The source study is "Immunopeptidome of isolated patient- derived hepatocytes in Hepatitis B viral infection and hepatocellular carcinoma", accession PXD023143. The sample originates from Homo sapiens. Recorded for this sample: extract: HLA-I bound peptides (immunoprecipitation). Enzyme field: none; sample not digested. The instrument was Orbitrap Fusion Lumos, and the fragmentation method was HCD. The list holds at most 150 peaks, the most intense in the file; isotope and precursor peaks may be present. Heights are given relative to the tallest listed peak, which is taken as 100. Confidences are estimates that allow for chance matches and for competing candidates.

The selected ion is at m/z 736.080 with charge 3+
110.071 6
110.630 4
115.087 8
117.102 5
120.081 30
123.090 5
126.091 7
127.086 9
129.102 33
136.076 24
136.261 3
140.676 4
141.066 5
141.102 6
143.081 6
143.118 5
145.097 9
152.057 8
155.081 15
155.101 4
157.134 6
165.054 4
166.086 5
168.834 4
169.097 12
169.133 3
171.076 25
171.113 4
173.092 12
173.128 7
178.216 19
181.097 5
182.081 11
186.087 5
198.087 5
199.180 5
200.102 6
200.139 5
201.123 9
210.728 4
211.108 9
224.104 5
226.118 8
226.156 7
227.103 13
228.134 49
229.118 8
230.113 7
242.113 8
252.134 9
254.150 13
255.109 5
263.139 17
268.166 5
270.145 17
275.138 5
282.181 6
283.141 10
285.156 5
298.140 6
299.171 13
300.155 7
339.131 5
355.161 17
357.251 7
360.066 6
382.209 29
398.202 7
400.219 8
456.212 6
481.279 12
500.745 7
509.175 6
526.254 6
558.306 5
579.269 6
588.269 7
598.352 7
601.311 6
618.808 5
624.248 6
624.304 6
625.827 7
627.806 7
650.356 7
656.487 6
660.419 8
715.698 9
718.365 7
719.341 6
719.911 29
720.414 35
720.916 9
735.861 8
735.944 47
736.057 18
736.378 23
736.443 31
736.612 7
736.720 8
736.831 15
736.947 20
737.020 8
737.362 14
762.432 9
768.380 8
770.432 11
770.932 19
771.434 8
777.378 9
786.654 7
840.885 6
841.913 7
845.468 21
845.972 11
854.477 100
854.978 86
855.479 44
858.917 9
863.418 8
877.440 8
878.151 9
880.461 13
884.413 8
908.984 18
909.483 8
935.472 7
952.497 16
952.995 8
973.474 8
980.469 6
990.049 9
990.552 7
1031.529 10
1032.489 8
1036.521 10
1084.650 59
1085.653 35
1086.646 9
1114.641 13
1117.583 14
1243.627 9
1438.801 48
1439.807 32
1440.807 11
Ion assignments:
* 166.086 = y(1)
* 263.139 = y(2)
* 660.419 = y(5)
* 1084.650 = y(9)
* 1438.801 = y(12)
* 719.911 = y(12)++
* 770.432 = y(13)++
* 854.477 = y(15)++
* 990.049 = y(18)++
* 228.134 = b(2)
* 299.171 = b(3)
* 400.219 = b(4)
* 845.468 = y(15)-H2O++
* 211.108 = b(2)-NH3
* 382.209 = b(4)-H2O
* 481.279 = b(5)-H2O
* 650.356 = b(7)-NH3
* 200.139 = a(2)
* 252.134 = internal PAT-H2O
* 268.166 = internal VPA
* 270.145 = internal PAT
* 355.161 = internal PEQ
* 456.212 = internal TPEQ
* 120.081 = imm F
* 720.414 = y(12)++ 13C
* 720.916 = y(12)++ 13C2
* 770.932 = y(13)++ 13C
* 771.434 = y(13)++ 13C2
* 845.972 = y(15)-H2O++ 13C
* 854.978 = y(15)++ 13C
* 855.479 = y(15)++ 13C2
* 990.552 = y(18)++ 13C
* 1085.653 = y(9) 13C
* 1439.807 = y(12) 13C
* 1440.807 = y(12) 13C2
Top candidate: VQATVPATPEQPVLDLKRPF (high)
Calculated monoisotopic mass: 2205.2158 Da | Share of listed intensity explained: 45% | Measured neutral mass: 2205.218 Da | Order not shown by the fragments: V1-Q2, P6-A7, P9-Q11, P12-D15, L16-R18